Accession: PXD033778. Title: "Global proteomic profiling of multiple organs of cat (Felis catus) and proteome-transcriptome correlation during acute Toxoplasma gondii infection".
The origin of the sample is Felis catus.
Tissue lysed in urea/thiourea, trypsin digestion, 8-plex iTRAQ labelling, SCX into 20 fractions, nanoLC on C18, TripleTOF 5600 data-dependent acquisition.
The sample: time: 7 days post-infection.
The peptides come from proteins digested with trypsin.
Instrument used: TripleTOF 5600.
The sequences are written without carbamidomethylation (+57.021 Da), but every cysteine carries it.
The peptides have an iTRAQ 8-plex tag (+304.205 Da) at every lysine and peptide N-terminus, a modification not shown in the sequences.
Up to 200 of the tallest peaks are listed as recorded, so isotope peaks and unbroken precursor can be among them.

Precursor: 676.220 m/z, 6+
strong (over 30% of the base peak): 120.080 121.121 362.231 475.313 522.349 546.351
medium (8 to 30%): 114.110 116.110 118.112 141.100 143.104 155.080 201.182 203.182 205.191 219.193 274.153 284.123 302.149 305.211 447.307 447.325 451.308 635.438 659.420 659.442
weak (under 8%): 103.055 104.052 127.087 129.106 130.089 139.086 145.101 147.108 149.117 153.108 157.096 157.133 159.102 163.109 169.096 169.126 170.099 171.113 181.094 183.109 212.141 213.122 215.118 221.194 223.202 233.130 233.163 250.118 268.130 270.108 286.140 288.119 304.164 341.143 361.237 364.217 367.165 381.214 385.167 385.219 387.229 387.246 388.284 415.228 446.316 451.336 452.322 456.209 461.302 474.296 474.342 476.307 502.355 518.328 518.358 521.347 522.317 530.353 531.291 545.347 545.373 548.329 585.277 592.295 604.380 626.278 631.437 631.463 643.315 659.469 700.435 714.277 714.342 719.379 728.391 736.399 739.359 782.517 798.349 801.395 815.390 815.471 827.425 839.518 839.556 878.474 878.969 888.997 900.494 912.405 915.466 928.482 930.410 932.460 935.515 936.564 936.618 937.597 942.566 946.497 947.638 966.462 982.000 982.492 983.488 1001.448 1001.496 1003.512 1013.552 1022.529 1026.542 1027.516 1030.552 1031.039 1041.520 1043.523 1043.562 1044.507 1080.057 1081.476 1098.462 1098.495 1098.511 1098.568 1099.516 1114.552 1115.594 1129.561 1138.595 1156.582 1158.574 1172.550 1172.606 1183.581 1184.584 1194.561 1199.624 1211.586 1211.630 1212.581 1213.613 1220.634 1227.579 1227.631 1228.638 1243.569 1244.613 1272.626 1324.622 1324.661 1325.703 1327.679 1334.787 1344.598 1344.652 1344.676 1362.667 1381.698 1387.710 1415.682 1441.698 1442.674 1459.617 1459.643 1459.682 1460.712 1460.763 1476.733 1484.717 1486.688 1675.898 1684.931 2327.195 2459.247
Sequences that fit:
1. GIALPADTAEELRDIIGMDKPTSLPGFLAK 90%
Formula: C161[13C]21H303N44[15N]3O53S; Share of listed intensity explained: 53%; Backbone bonds with an ion: 14 of 29; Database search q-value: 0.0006; From protein: adenosine deaminase (ADA, A0ABI7YGA6); Species: Felis catus; Precursor neutral mass: 4051.276 Da
Ions assigned:
451.308,y1
522.349,y2
635.438,y3
782.517,y4
839.518,y5
936.564,y6
1334.787,y10
362.231,b1
475.313,b2
546.351,b3
659.442,b4
942.566,b7
878.969,b14 2+
935.515,b15 2+
447.325,a2
518.358,a3
631.437,a4
127.087,PG-CO internal
141.100,PA-CO internal
155.080,PG internal
169.096,PA internal
171.113,IG internal
270.108,ADT-H2O internal
284.123,PAD internal
286.140,PTS internal
288.119,ADT internal
302.149,IGM internal
385.167,PADT internal
385.219,LRD internal
415.228,LPGF internal
530.353,KP internal
548.329,DK internal
104.052,Imm-M
305.211,tag ion
114.110,tag reporter
116.110,tag reporter
118.112,tag reporter
121.121,tag reporter